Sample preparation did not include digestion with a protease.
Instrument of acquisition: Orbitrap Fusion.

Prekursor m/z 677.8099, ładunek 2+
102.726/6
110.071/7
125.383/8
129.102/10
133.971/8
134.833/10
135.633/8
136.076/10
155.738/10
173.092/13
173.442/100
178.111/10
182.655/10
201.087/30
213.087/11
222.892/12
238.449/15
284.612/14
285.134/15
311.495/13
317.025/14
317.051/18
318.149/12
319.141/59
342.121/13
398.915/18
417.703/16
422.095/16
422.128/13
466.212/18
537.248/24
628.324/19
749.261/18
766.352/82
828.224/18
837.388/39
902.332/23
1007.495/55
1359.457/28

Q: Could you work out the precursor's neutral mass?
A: 1353.605 Da, calculated as (m/z − 1.00728) × 2.

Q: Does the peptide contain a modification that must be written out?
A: Yes, as follows: oxidation on M3.

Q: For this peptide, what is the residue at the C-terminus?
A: Tyrosine, symbol Y.

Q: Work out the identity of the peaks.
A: 319.14 = y2 +HY | 466.21 = y3 +F | 537.25 = y4 +A | 766.35 = y6 +TQ | 837.39 = y7 +A | 1007.50 = y9 +GL | 201.09 = b2 +AE | 173.09 = a2 | 285.13 = internal FH | 318.15 = internal M(ox)GL | 110.07 = immonium H | 136.08 = immonium Y

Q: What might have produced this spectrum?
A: AEM(ox)GLATQAFHY
ID confidence: 0.99

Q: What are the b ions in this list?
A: b2.